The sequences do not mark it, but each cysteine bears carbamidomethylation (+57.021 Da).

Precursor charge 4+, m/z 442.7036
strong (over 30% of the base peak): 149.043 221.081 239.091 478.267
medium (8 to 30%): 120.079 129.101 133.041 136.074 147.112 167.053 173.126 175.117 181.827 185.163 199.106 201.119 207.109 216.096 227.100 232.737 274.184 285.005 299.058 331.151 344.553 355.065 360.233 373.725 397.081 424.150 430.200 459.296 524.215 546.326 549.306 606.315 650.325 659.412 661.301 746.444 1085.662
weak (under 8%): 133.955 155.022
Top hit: RKDTCPECDGAGFVR, probability 90%
Formula: C71H114N24O25S2
Calculated monoisotopic mass: 1766.7828 Da
Precursor error: +1.4 ppm
Share of listed intensity explained: 26%
Bonds covered: 6 of 14
Marked peaks: [(175.117, "y1 +R"), (274.184, "y2 +V"), (478.267, "y4 +GF"), (549.306, "y5 +A"), (661.301, "b5"), (331.151, "b5++"), (524.215, "b8++ +PEC"), (120.079, "imm. F"), (133.041, "imm. C(cam)")]

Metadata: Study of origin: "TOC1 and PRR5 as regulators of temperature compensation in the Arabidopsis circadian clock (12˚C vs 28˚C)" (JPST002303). The origin of the sample is Arabidopsis thaliana. Protease for the digest: trypsin. Run on Orbitrap Exploris 480, fragmented with HCD.